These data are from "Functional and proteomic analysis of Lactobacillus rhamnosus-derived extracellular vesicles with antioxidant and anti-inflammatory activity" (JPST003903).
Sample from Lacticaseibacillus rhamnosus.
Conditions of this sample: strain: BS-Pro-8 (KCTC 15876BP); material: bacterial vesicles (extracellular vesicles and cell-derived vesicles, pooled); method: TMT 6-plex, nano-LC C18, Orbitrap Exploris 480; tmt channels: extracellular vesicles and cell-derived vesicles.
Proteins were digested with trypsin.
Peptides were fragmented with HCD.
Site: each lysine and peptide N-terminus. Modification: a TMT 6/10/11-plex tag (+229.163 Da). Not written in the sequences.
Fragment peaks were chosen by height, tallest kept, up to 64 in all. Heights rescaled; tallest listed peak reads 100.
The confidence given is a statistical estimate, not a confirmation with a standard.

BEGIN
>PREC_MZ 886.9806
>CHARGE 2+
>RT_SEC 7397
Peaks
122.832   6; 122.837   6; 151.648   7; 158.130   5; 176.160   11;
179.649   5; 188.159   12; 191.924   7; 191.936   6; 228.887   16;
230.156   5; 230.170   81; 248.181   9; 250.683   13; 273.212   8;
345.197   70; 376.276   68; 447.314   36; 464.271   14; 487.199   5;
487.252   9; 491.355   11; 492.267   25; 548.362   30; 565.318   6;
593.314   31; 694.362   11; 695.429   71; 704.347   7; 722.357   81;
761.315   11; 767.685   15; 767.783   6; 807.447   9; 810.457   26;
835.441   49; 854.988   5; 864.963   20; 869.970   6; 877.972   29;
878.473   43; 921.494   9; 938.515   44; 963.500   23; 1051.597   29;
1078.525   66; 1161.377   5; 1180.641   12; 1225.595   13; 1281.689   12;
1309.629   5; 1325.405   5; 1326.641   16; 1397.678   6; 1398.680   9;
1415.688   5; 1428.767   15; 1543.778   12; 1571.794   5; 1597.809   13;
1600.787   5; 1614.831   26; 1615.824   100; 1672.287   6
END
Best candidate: DFTEIQDFTAK (confidence 0.99)
Mods: only the fixed ones
Chemical formula: C75[13C]8H127N15[15N]2O25
Calculated mass: 1771.9398 Da
Share of listed intensity explained: 71%
Observed mass: 1771.947 Da
Order not fixed by the main ion series: none
Peak annotations:
whole tag	230.17
b1	345.20
y1	376.28
y2	447.31
a2	464.27
b2	492.27
y3	548.36
a3	565.32
b3	593.31
a4	694.36
y4	695.43
b4-H2O	704.35
b4	722.36
a5	807.45
y5	810.46
b5	835.44
prec-H2O++	877.97
prec-NH3++	878.47
y6-NH3	921.49
y6	938.52
b6	963.50
y7	1051.60
b7	1078.53
y8	1180.64
b8	1225.60
y9	1281.69
b9	1326.64
b10	1397.68
b10 M+1	1398.68
y10	1428.77